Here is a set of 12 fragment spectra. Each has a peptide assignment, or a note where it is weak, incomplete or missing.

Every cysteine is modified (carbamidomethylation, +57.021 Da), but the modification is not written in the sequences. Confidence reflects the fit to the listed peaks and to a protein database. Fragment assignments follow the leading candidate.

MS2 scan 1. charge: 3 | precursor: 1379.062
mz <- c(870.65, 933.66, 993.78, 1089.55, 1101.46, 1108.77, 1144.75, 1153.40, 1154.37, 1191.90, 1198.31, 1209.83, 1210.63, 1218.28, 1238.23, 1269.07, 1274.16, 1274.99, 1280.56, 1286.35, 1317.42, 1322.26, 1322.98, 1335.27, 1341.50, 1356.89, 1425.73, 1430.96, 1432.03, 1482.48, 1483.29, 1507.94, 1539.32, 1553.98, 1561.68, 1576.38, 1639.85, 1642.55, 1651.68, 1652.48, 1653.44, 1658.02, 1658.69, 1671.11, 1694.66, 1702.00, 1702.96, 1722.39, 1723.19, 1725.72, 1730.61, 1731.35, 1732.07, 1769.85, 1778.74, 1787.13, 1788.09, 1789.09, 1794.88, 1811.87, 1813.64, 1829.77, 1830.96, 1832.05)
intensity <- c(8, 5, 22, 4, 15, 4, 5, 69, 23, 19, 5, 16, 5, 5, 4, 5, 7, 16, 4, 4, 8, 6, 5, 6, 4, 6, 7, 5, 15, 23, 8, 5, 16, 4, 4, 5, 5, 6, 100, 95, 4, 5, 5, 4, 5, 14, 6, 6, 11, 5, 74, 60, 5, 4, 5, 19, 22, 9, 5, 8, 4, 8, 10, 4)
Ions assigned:
- 993.78: y9
- 1108.77: y10
- 1322.98: y12
- 1507.94: y14
- 1153.40: y21++
- 1209.83: y22++
- 1274.16: y23++
- 1432.03: y26++
- 1482.48: y27++
- 1539.32: y28++
- 1651.68: y30++
- 1101.46: y30+++
- 1702.00: y31++
- 1730.61: y32++
- 1787.13: y33++
- 1191.90: y33+++
- 1829.77: b17
- 1811.87: b17-H2O
- 1731.35: b32-H2O++
- 1830.96: b17 M+1
Possible identities:
- FEEGVIGTPQLTDSIEIPENVQVMGQTLDLKPLQGPLK as its M+1 isotope - 90%
PTMs: none
Monoisotopic mass: 4133.1606 Da
Bonds covered: 14 of 37
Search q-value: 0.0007
Protein's organism: Ceratopteris richardii

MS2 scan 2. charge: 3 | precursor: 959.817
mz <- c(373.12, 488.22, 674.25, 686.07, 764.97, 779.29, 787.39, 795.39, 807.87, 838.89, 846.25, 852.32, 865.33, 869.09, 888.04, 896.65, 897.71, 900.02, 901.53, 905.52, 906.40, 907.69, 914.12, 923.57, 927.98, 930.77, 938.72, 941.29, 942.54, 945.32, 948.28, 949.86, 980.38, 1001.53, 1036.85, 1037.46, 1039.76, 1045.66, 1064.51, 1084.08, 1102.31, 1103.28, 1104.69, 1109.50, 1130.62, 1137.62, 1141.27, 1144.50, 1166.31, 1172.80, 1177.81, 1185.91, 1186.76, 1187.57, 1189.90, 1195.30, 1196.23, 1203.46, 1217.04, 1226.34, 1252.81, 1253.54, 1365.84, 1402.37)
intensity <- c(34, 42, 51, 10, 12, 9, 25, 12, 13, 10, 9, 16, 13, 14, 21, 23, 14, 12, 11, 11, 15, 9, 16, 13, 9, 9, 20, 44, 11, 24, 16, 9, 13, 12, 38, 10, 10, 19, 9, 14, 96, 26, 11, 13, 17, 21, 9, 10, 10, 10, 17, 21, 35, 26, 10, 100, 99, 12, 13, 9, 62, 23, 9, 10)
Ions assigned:
- 373.12: y3
- 488.22: y4
- 674.25: y5
- 787.39: y6
- 1001.53: y8
- 888.04: b17++
- 938.72: b18++
- 1045.66: b20++
- 1102.31: b21++
- 1195.30: b22++
- 1252.81: b23++
- 1365.84: b25++
- 914.12: y17-H2O++
- 807.87: b15-H2O++
- 852.32: b16++ or b8-NH3
Possible identities:
- RPASNMDPYVVASMIAATTILWDPEK as its M+1 isotope - 90%
PTMs: none
Monoisotopic mass: 2875.4248 Da
Bonds covered: 7 of 25
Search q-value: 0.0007
Protein's organism: Ceratopteris richardii

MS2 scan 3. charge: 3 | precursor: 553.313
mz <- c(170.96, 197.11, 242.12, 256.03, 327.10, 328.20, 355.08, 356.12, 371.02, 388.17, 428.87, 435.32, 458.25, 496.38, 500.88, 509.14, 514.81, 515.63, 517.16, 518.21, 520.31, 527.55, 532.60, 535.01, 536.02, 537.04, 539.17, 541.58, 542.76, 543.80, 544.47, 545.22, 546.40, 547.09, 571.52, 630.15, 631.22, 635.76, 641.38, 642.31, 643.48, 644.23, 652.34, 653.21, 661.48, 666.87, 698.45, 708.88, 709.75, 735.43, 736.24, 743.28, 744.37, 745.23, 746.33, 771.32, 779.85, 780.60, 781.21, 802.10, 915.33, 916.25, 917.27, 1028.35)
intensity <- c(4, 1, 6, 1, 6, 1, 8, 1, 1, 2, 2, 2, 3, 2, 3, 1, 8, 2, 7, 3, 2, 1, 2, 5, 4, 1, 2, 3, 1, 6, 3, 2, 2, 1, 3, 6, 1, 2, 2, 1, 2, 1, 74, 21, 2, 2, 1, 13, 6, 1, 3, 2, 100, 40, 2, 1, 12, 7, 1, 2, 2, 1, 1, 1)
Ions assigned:
- 388.17: y3
- 517.16: y4
- 630.15: y5
- 652.34: y12++
- 708.88: y13++
- 744.37: y14++
- 779.85: y15++
- 170.96: b2
- 242.12: b3
- 355.08: b4
- 458.25: b10++
- 514.81: b11++
- 635.76: b13++
- 327.10: a4
- 356.12: b4 M+1
- 518.21: y4 M+1
- 631.22: y5 M+1
Possible identities:
- VAALPDGGVLLLENVR and a sodium ion in place of a proton (+21.982 Da), position not fixed by the fragments - 90%
Protein's organism: Ceratopteris richardii

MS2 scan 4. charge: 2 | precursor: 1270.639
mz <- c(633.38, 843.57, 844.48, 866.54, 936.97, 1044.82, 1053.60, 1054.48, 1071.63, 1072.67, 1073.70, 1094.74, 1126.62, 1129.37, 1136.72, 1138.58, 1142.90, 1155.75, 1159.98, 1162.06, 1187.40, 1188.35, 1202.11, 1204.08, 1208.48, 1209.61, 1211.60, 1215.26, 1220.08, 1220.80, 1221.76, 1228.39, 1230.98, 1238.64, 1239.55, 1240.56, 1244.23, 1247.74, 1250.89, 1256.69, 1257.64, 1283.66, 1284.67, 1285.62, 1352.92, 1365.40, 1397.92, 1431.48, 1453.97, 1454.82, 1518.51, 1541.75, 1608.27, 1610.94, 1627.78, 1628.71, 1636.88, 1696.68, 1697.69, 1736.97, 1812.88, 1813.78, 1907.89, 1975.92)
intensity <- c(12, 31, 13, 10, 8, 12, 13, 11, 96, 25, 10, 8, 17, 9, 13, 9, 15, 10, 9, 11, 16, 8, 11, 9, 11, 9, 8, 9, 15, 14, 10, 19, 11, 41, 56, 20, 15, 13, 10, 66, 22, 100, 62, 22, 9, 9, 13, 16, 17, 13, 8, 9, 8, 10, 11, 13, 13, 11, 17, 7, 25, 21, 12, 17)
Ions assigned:
- 633.38: y6
- 843.57: y8
- 1071.63: y10
- 1283.66: y12
- 1453.97: y14
- 1627.78: y16
- 1812.88: y18
- 1094.74: y21++
- 1256.69: b12
- 1696.68: b16
- 1053.60: y10-H2O
- 1610.94: y16-NH3
- 1126.62: b11-NH3
- 1238.64: b12-H2O
- 1239.55: b12-NH3
- 1975.92: y19 or b19-H2O
- 844.48: y8 M+1
- 1072.67: y10 M+1
- 1240.56: b12-NH3 M+1
- 1257.64: b12 M+1
- 1284.67: y12 M+1
- 1454.82: y14 M+1
- 1628.71: y16 M+1
- 1813.78: y18 M+1
Possible identities:
- GYMVLYGQSSGIPDPMPISAIQSK as its M+1 isotope - 90%
PTMs: none
Monoisotopic mass: 2538.2498 Da
Bonds covered: 8 of 23
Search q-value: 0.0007
Protein's organism: Ceratopteris richardii

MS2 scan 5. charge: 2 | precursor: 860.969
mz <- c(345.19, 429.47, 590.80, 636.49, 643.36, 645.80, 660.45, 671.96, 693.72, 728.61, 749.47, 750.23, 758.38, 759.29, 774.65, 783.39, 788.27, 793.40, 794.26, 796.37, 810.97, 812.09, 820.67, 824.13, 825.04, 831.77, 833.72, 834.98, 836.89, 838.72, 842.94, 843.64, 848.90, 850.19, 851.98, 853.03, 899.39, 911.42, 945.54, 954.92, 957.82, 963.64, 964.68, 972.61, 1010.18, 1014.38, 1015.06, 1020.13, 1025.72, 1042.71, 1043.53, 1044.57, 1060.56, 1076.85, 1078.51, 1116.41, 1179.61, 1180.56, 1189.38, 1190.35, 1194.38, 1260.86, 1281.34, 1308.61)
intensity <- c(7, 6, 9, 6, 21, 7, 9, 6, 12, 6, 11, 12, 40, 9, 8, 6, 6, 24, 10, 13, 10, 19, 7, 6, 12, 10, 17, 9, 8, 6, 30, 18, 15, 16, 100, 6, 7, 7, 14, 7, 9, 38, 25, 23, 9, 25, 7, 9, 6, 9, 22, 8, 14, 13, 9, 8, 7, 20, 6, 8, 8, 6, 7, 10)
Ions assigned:
- 345.19: y3
- 643.36: y6
- 758.38: y7
- 972.61: y9
- 1043.53: y10
- 1180.56: y11
- 590.80: y11++
- 1308.61: y12
- 796.37: y15++
- 749.47: b7
- 963.64: b9
- 1078.51: b10
- 1025.72: y10-H2O
- 660.45: b6-H2O
- 945.54: b9-H2O
- 1060.56: b10-H2O
- 851.98: precursor-H2O++
- 759.29: y7 M+1
- 964.68: b9 M+1
- 1044.57: y10 M+1
Possible identities:
- EGIIQHATIN[Deamidated]NLAIGR - 99%
PTMs: deamidation on N10
Monoisotopic mass: 1719.9268 Da
Bonds covered: 8 of 15
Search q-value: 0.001
Protein's organism: Ceratopteris richardii

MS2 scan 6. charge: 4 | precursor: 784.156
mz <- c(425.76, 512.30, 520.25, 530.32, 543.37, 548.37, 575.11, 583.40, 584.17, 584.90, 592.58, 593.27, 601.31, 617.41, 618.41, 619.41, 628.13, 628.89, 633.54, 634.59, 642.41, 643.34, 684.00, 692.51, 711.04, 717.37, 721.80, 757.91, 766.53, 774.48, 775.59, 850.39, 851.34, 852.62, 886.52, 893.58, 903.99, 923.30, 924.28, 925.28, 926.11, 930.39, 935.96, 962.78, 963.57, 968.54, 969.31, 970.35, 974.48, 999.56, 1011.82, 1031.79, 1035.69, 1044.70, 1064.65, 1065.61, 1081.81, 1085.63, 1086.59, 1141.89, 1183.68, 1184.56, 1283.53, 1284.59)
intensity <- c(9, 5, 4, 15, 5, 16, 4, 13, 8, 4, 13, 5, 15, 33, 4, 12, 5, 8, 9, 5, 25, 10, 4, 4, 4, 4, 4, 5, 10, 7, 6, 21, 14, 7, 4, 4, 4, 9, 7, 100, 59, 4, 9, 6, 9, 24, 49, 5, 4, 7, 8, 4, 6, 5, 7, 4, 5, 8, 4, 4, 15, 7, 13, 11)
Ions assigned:
- 850.39: y8
- 425.76: y8++
- 963.57: y9
- 925.28: y18++
- 617.41: y18+++
- 974.48: y19++
- 1031.79: y20++
- 968.54: y27+++
- 1011.82: y28+++
- 969.31: b8
- 592.58: b10++
- 1283.53: b11
- 642.41: b11++
- 1035.69: b19++
- 851.34: y8 M+1
- 970.35: b8 M+1
- 1284.59: b11 M+1
Possible identities:
- VEVDNHFQTNVPGIYAIGDVIPGPMLAHK as its M+2 isotope - 85%
PTMs: none
Monoisotopic mass: 3130.5910 Da
Bonds covered: 9 of 28
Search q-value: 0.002
Protein's organism: Ceratopteris richardii

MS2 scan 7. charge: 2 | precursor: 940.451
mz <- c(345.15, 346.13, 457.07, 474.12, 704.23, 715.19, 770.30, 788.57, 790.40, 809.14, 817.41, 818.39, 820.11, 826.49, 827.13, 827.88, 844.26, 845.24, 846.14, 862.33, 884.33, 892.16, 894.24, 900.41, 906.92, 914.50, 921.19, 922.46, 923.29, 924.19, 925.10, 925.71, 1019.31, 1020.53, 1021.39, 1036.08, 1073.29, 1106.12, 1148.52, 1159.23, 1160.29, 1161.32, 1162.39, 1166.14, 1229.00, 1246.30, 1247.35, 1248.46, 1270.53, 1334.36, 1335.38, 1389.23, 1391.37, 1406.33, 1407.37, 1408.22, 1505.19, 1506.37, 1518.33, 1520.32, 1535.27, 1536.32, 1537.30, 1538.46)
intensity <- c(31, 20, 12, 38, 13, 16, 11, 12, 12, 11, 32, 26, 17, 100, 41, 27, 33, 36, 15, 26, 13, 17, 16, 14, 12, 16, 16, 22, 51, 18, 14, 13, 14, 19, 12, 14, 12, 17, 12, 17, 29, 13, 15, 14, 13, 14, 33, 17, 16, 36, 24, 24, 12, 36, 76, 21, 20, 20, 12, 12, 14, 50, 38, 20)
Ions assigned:
- 345.15: y3
- 474.12: y4
- 715.19: y6
- 844.26: y7
- 1159.23: y10
- 1246.30: y11
- 826.49: y15++
- 1406.33: b13
- 457.07: y4-NH3
- 704.23: b7-NH3
- 1019.31: b10-NH3
Possible identities:
- DIFGNSSSEVEQIEPTK - 99%
PTMs: none
Monoisotopic mass: 1878.8847 Da
Bonds covered: 7 of 16
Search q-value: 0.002
Protein's organism: Ceratopteris richardii

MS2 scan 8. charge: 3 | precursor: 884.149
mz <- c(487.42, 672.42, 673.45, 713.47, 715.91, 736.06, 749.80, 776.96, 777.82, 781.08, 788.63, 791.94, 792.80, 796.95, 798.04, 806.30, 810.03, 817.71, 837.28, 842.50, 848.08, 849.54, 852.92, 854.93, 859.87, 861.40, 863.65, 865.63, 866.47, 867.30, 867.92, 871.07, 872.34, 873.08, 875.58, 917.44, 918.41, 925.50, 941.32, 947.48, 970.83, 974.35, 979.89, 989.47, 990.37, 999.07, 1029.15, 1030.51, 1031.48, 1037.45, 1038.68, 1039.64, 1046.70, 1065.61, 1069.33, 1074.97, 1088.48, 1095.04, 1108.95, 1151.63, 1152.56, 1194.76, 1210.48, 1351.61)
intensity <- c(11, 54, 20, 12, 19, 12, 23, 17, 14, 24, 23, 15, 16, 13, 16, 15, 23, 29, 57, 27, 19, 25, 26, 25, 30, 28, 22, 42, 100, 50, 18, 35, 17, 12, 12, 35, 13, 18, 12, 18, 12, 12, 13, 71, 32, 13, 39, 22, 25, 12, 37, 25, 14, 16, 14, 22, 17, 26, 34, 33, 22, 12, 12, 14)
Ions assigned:
- 861.40: y7
- 918.41: y8
- 1031.48: y9
- 1088.48: y10
- 749.80: y14++
- 941.32: y18++
- 989.47: y19++
- 672.42: b6
- 925.50: b9
- 1038.68: b10
- 1151.63: b11
- 810.03: b16++
- 866.47: b17++
- 1095.04: b21++
- 715.91: b14-H2O++
- 673.45: b6 M+1
- 1039.64: b10 M+1
Possible identities:
- WAMLAVPGVLIPEALGLGN[Deamidated]WVDAQK as its M+1 isotope - 75%
- WAMLAVPGVLIPEALGLGNWVDAQK as its M+2 isotope - 5%
The 1 Da shift has two readings: isotope or deamidation.

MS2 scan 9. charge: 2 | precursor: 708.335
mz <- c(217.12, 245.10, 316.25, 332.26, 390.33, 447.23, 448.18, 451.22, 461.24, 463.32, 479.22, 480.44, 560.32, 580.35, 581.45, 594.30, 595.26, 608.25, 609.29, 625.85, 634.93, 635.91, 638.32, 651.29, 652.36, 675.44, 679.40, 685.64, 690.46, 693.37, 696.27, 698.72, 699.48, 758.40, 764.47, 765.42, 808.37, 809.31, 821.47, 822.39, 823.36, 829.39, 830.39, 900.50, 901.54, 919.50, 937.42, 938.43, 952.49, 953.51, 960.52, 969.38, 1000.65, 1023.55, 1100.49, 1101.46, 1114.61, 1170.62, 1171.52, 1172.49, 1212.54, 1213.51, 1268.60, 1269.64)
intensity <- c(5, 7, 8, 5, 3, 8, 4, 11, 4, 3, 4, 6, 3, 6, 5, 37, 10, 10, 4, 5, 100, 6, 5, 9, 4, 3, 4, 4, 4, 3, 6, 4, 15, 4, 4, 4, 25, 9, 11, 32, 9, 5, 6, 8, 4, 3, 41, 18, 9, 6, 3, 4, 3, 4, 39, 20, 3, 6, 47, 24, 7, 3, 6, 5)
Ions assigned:
- 390.33: y3
- 447.23: y4
- 594.30: y5
- 808.37: y7
- 937.42: y8
- 1100.49: y9
- 1171.52: y10
- 1268.60: y11
- 634.93: y11++
- 245.10: b2
- 316.25: b3
- 479.22: b4
- 608.25: b5
- 822.39: b7
- 969.38: b8
- 1212.54: b10
- 919.50: y8-H2O
- 461.24: b4-H2O
- 217.12: a2
- 451.22: a4
- 580.35: a5
- 699.48: precursor-H2O++
- 595.26: y5 M+1
- 609.29: b5 M+1
- 809.31: y7 M+1
- 823.36: b7 M+1
- 938.43: y8 M+1
- 1101.46: y9 M+1
- 1172.49: y10 M+1
- 1213.51: b10 M+1
Possible identities:
- FPAYEVDFGWGK - 99%
PTMs: none
Monoisotopic mass: 1414.6558 Da
Bonds covered: 9 of 11
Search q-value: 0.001

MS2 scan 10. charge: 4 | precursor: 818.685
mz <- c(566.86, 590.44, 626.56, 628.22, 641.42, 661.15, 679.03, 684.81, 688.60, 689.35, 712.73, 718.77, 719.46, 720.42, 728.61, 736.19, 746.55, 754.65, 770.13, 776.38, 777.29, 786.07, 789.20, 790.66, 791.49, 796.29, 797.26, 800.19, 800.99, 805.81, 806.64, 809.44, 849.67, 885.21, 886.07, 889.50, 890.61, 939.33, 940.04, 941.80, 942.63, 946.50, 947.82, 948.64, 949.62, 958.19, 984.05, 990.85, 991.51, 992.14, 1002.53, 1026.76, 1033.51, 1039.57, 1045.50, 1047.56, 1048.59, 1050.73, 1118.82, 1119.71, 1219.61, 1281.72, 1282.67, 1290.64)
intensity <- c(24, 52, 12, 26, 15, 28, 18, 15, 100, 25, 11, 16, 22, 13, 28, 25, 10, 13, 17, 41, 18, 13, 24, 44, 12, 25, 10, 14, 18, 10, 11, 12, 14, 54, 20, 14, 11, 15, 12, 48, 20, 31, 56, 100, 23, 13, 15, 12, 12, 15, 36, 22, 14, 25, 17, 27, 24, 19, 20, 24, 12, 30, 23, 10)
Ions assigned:
- 719.46: y5
- 776.38: y6
- 889.50: y7
- 946.50: y8
- 1047.56: y9
- 1219.61: y11
- 1290.64: y12
- 958.19: y18++
- 1050.73: y20++
- 1002.53: y29+++
- 728.61: b14++
- 849.67: b16++
- 885.21: b17++
- 590.44: b17+++
- 941.80: b18++
- 1026.76: b20++
- 720.42: y5 M+1
- 777.29: y6 M+1
Possible identities:
- HEGQSILVVAHNAVNQALVATATGLGPHYFR as its M+1 isotope - 95%
PTMs: none
Monoisotopic mass: 3269.7058 Da
Bonds covered: 14 of 30
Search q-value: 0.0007
Protein's organism: Ceratopteris richardii

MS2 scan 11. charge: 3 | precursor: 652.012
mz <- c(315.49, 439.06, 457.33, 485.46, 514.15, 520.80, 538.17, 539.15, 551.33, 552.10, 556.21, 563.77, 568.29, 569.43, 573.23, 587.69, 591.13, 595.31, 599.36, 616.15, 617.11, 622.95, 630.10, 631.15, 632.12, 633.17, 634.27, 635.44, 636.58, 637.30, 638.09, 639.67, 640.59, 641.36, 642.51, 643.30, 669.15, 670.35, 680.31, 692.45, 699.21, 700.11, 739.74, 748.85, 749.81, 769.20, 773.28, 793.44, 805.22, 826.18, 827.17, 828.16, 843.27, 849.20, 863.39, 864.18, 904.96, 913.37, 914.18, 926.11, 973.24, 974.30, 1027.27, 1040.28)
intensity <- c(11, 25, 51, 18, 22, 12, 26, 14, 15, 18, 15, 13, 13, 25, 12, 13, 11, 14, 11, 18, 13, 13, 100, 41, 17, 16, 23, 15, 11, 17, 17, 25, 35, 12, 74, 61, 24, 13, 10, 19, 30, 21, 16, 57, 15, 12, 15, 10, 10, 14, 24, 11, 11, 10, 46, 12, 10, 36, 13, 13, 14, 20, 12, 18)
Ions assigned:
- 630.10: y5
- 913.37: y8
- 485.46: y9++
- 1027.27: y10
- 514.15: y10++
- 563.77: y11++
- 599.36: y12++
- 642.51: y13++
- 699.21: y14++
- 748.85: y15++
- 805.22: y16++
- 863.39: y17++
- 556.21: b5
- 669.15: b6
- 827.17: b8
- 1040.28: b11
- 520.80: b11++
- 569.43: b12++
- 439.06: b4-H2O
- 538.17: b5-H2O
- 457.33: y8++ or b4
- 631.15: y5 M+1
- 828.16: b8 M+1
- 914.18: y8 M+1
Possible identities:
- EVDIVISAVGGPSVPEQEK as its M+1 isotope - 99%
PTMs: none
Monoisotopic mass: 1952.0102 Da
Bonds covered: 12 of 18
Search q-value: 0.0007
Protein's organism: Ceratopteris richardii

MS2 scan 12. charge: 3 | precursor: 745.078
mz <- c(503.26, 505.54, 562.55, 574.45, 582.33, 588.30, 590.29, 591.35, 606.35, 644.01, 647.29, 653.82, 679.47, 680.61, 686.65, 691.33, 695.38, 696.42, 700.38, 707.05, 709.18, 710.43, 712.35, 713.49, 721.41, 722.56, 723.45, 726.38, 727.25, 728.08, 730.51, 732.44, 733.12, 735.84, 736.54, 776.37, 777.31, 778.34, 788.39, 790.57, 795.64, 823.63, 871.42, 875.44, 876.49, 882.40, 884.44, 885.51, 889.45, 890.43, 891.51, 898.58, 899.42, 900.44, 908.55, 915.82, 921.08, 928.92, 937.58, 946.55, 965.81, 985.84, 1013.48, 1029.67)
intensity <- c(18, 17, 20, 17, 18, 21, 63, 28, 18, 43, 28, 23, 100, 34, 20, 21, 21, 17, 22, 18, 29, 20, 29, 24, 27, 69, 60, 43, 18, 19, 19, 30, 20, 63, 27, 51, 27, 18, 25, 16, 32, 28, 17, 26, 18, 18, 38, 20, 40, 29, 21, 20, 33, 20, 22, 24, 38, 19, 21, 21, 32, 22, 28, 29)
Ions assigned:
- 788.39: y8
- 875.44: y9
- 946.55: y10
- 898.58: y17++
- 562.55: b10++
- 679.47: b12++
- 823.63: b16++
- 908.55: b18++
- 1029.67: b20++
- 644.01: b11++ or b19+++
- 876.49: y9 M+1
Possible identities:
- TTHPHLPIILYASGSGGLLER as its M+1 isotope - 99%
PTMs: none
Monoisotopic mass: 2231.2063 Da
Bonds covered: 8 of 20
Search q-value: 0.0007
Protein's organism: Ceratopteris richardii

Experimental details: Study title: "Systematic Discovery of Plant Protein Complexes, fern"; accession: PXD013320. The sample was taken from Ceratopteris richardii. The digestion used trypsin. Instrument = Orbitrap Fusion. MS2 resolution: low (0.5 m/z tolerance).